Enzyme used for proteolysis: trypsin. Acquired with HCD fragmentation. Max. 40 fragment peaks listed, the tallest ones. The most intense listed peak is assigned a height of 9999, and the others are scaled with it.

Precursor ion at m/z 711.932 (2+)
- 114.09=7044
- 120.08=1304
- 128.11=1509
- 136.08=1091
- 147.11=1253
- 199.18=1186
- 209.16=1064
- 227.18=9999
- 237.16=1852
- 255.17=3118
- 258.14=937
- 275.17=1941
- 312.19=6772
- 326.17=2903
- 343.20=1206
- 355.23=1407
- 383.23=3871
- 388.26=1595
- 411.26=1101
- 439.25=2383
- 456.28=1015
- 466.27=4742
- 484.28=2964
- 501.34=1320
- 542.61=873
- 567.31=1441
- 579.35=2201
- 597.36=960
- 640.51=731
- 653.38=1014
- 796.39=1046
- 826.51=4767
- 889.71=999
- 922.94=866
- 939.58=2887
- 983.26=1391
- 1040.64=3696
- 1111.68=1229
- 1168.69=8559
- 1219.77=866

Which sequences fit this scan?
(+42.01)-VLGATLLPDLIQK
Certainty: almost certain

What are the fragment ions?
a(1): 114.09
y(1): 147.11
a(2): 227.18
b(2)-H2O: 237.16
b(2): 255.17
y(2)-NH3: 258.14
y(2): 275.17
b(3): 312.19
internal LPD: 326.17
internal LGAT: 343.20
a(4): 355.23
b(4): 383.23
y(3): 388.26
internal LLPD: 439.25
a(5): 456.28
b(5)-H2O: 466.27
b(5): 484.28
y(4): 501.34
internal PDLIQ: 567.31
b(6)-H2O: 579.35
b(6): 597.36
y(7): 826.51
y(8): 939.58
y(9): 1040.64
y(10): 1111.68
y(11): 1168.69

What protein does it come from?
Puromycin-sensitive aminopeptidase (NPEPPS, P55786), residues 782 to 794.

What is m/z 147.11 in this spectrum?
m/z 147.11 = y(1); the last residue (K), charge 1+.

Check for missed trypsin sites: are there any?
Missed sites: 0.